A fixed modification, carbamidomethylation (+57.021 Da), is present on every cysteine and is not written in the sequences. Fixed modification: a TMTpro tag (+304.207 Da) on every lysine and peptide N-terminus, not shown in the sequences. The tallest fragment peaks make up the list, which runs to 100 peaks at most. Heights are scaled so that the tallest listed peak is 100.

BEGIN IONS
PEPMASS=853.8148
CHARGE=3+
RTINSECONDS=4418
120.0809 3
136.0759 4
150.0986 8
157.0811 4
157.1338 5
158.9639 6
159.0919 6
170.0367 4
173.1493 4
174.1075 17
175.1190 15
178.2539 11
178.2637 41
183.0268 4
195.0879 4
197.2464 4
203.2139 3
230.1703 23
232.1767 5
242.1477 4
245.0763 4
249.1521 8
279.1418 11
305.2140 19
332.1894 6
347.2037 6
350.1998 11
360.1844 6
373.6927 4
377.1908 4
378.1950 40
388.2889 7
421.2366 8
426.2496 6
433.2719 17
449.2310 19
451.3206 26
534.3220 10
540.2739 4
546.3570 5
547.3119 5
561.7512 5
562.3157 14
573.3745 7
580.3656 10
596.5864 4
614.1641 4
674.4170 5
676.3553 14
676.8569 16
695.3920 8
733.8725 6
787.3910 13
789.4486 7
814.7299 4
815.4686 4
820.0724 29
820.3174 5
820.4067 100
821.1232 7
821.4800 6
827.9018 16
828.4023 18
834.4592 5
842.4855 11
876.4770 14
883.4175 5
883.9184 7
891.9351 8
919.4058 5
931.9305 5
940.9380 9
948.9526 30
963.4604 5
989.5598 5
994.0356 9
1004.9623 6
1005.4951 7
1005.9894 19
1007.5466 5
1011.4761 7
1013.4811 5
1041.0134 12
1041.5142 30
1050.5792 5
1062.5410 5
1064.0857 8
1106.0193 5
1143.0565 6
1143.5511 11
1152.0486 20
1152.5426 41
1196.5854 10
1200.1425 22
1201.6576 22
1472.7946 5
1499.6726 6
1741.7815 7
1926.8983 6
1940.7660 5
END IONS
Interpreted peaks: 175.1190 y1, 347.2037 y3, 174.1075 y3^2, 573.3745 y5, 789.4486 y7, 842.4855 y12^2, 1007.5466 y15^2, 1064.0857 y16^2, 433.2719 b1, 546.3570 b2, 674.4170 b3, 876.4770 b5, 989.5598 b6, 821.4800 b9^2, 994.0356 b12^2, 1050.5792 b13^2, 136.0759 Imm-Y, 305.2140 cleaved tag
Sequences that fit:
- QLQSDLYGKESELLATR (0.90)
Calculated mass: 2558.4201 Da; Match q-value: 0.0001; Taxon: Mus musculus; Stretches of unproven order: S4-D5, Y7-K9, S11-E12, A15-T16

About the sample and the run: Sample origin: Mus musculus. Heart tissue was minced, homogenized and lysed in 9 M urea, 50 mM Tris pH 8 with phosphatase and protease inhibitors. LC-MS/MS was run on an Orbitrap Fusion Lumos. Recorded for this sample: material: heart. Protease: trypsin. Recorded with HCD fragmentation (instrument: Orbitrap Fusion Lumos).